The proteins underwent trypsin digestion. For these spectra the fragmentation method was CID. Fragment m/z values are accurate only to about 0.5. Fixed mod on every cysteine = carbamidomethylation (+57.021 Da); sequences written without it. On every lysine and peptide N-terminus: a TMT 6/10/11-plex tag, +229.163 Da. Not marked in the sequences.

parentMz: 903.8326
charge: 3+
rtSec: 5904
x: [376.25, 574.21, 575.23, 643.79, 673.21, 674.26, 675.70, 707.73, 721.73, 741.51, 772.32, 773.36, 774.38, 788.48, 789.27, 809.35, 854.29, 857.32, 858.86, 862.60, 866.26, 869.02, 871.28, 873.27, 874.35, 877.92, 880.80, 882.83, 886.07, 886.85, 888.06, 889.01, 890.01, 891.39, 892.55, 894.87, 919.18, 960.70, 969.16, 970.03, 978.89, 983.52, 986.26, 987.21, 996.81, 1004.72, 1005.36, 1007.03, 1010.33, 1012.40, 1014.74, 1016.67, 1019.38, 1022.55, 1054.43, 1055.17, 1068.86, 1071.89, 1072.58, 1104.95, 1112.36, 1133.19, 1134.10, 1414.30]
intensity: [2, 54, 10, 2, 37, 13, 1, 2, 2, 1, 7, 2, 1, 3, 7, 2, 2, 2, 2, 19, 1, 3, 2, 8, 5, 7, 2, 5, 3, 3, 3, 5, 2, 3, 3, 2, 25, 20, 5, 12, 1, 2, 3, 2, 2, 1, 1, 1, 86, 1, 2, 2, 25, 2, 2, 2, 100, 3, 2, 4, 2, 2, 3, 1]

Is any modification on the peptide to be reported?
No, none to report.

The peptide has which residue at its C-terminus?
That is lysine (K).

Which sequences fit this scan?
IAVDHNQMFQYFITVVPTK
Posterior probability: 99%

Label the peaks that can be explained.
y1 = 376.25; y3 = 574.21; y4 = 673.21; y5 = 772.32; y6 = 873.27; b12(2+) = 862.60; b13(2+) = 919.18; b15(2+) = 1019.38; b16(2+) = 1068.86; b14-H2O(2+) or b14-NH3(2+) = 960.70; b15-H2O(2+) or b15-NH3(2+) = 1010.33; y3+i = 575.23; y4+i = 674.26; y5+i = 773.36; y6+i = 874.35